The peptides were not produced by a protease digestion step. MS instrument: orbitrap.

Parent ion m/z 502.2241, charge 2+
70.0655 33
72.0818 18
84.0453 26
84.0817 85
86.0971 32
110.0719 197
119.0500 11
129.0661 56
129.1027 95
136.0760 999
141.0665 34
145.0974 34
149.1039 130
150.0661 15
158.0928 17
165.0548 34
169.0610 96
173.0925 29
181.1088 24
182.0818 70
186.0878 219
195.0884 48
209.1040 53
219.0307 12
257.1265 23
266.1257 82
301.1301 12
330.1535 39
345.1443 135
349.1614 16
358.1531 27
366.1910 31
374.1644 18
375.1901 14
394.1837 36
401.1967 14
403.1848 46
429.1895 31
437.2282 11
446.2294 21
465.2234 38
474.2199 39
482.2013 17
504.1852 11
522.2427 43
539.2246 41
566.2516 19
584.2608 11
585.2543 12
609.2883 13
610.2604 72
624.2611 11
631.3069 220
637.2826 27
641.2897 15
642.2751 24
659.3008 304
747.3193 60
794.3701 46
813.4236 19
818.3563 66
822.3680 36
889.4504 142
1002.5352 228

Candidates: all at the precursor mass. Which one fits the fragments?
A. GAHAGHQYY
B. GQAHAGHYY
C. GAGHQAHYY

B

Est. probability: 99%
Explained peaks: [(84.0453, "imm Q-NH3"), (110.0719, "imm H"), (129.0661, "int. AG"), (136.0760, "imm Y"), (158.0928, "a2"), (169.0610, "b2-NH3"), (181.1088, "int. AH-CO"), (182.0818, "y1"), (186.0878, "b2"), (195.0884, "int. GH"), (209.1040, "int. AH"), (257.1265, "b3"), (266.1257, "int. HAG"), (301.1301, "int. HY"), (330.1535, "b7 2+"), (345.1443, "y2"), (358.1531, "int. GHY"), (366.1910, "a4"), (374.1644, "y6 2+"), (394.1837, "b4"), (403.1848, "int. HAGH"), (429.1895, "int. AGHY"), (437.2282, "a5"), (465.2234, "b5"), (482.2013, "y3"), (522.2427, "b6"), (539.2246, "y4"), (610.2604, "y5"), (631.3069, "a7"), (641.2897, "b7-H2O"), (642.2751, "b7-NH3"), (659.3008, "b7"), (747.3193, "y6"), (794.3701, "a8"), (818.3563, "y7"), (822.3680, "b8")]